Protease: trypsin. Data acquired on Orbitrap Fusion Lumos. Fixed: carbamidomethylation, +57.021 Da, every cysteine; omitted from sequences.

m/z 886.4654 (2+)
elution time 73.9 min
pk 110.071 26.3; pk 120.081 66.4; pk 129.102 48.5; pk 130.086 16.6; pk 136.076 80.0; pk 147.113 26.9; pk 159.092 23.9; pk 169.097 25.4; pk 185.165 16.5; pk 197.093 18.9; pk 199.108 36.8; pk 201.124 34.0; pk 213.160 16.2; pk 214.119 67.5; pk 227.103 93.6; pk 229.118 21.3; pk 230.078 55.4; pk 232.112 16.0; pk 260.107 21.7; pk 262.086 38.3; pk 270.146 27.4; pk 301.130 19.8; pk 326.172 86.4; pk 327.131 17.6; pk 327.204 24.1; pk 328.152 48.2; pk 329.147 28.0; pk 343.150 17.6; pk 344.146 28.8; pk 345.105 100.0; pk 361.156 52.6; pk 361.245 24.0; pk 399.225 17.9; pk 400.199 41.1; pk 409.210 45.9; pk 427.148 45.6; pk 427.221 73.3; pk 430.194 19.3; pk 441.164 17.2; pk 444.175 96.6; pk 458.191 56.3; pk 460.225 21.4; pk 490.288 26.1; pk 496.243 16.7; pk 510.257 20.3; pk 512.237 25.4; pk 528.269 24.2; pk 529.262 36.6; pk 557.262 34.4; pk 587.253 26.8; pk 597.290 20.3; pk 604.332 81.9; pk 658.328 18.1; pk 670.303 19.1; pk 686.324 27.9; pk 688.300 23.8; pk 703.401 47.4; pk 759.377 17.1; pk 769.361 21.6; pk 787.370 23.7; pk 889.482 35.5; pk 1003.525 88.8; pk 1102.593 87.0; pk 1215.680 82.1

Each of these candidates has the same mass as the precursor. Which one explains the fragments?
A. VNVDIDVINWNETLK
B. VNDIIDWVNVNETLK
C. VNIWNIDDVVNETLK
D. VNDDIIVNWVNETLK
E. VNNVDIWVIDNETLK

VNDDIIVNWVNETLK, listed as D.

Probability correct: 0.99
Fragment assignments:
internal NDD 345.11
b4 444.18
y8 1003.53
y9 1102.59
y10 1215.68
y5 604.33
b2 214.12
internal NDDI 458.19
y1-H2O 129.10
y6 703.40
b4-NH3 427.15
internal VNW 400.20
a5 529.26
y7 889.48
b5 557.26
internal DDI 344.15
b3 329.15
y1 147.11
y4 490.29
internal IVN 327.20
y3 361.25
imm(W) 159.09
b2-NH3 197.09
y1-NH3 130.09